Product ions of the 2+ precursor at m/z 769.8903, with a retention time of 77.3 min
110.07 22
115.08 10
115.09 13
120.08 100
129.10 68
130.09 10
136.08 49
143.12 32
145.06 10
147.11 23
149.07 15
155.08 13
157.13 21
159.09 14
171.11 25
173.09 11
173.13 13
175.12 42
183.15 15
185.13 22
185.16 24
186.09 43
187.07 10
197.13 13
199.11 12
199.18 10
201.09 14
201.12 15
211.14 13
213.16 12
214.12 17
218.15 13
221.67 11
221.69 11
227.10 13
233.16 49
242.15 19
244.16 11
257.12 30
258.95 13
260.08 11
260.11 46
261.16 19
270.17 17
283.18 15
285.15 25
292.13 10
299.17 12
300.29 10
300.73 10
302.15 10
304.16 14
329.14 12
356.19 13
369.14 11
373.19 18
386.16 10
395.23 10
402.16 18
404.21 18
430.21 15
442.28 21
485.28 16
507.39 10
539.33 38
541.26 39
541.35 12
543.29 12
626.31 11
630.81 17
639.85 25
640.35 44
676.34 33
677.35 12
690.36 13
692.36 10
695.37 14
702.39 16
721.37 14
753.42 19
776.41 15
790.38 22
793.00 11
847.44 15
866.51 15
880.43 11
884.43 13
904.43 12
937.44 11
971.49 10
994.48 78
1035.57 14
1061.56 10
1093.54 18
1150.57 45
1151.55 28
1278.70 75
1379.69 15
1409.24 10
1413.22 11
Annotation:
y1 175.12
y2 304.16
y5 676.34
y6 790.38
y7 937.44
y8 994.48
y9 1093.54
y10 1150.57
b2 261.16
y11-18(2+) 630.81
a2 233.16
internal-GVG 214.12
internal-QGV 285.15
internal-LQG 299.17
internal-PFQ 373.19
immonium F 120.08
Possible identities:
1. FLQGVGFNPFQER (near certain)
Mods: none
Elemental formula: C72H103N19O19
Theoretical neutral mass: 1537.7678 Da
Mass error: -1.1 ppm
Matched intensity: 26%
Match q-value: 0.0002
Protein match: Helicase ARIP4 (RAD54L2, Q9Y4B4)
Residues: 683-695
Protein's organism: Homo sapiens
Precursor neutral mass: 1537.766 Da
Stretches of unproven order: F1-L2, P9-Q11

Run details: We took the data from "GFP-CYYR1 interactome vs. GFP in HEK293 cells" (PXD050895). Sample organism: Homo sapiens. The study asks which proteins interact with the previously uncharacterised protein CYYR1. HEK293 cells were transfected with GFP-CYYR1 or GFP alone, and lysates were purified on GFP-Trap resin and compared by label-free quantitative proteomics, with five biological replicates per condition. GFP-Trap pull-down from transfected HEK293 lysates, on-bead trypsin/LysC digestion, C18 StageTip desalting; nanoLC (50 cm C18, 91 min gradient) on Q Exactive HF-X, data-dependent top-20 HCD, label-free quantification. The sample: strain: HEK293; material: cell lysate; extract: GFP-Trap affinity pull-down. The peptides result from digestion with trypsin. Acquisition details: instrument Q Exactive HF-X, fragmentation HCD.